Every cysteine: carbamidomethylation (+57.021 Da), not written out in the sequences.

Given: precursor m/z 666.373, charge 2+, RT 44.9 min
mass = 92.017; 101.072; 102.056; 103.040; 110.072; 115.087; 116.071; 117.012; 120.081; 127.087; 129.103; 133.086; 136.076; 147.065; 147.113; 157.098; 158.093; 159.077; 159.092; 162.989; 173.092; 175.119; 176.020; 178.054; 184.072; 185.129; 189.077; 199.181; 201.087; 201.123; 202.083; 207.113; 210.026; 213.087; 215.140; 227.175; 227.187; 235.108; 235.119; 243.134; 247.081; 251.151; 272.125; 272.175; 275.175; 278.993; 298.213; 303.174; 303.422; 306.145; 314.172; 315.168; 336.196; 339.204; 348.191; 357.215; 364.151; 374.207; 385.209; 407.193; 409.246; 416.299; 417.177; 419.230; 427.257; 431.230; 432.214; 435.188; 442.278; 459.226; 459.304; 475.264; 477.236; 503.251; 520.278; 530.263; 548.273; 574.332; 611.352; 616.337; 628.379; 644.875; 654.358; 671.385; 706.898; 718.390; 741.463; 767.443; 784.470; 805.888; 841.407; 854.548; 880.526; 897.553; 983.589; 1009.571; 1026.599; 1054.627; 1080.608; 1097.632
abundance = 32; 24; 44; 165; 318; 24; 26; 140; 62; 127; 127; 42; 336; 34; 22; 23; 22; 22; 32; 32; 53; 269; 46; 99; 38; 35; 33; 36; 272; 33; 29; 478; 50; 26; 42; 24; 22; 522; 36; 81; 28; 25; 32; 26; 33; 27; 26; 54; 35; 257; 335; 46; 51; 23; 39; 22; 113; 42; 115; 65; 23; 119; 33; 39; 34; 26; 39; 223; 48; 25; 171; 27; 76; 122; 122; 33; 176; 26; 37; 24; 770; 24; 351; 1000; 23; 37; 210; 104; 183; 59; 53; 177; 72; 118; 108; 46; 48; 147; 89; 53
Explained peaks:
m/z 175.12: y1
m/z 459.30: y3
m/z 574.33: y4
m/z 671.39: y5
m/z 336.20: y5^2+
m/z 784.47: y6
m/z 897.55: y7
m/z 1026.60: y8
m/z 1097.63: y9
m/z 235.11: b2
m/z 306.15: b3
m/z 435.19: b4
m/z 548.27: b5
m/z 158.09: y1-17
m/z 442.28: y3-17
m/z 654.36: y5-17
m/z 767.44: y6-17
m/z 880.53: y7-17
m/z 1009.57: y8-17
m/z 1080.61: y9-17
m/z 417.18: b4-18
m/z 530.26: b5-18
m/z 207.11: a2
m/z 407.19: a4
m/z 520.28: a5
m/z 173.09: AE-28 internal
m/z 199.18: LI-28 internal
m/z 201.09: AE internal
m/z 213.09: PD internal
m/z 215.14: EL-28 internal
m/z 227.18: LI internal
m/z 243.13: EL internal
m/z 314.17: AEL internal
m/z 364.15: YAE internal
m/z 427.26: AELI internal
m/z 477.24: YAEL internal
m/z 102.06: E immonium
m/z 136.08: Y immonium
Suggested sequence: AYAELIPDLK(carb)R
Probability: 90%
Not ruled out: none found
Bond coverage: 8 of 10; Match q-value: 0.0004; Measured neutral mass: 1330.731 Da; Order not fixed by the main ion series: A1-Y2, L9-K10

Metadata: The sample originates from Candidatus Nitrospira inopinata. enzyme=trypsin. Instrument: Q Exactive HF (fragmentation by HCD).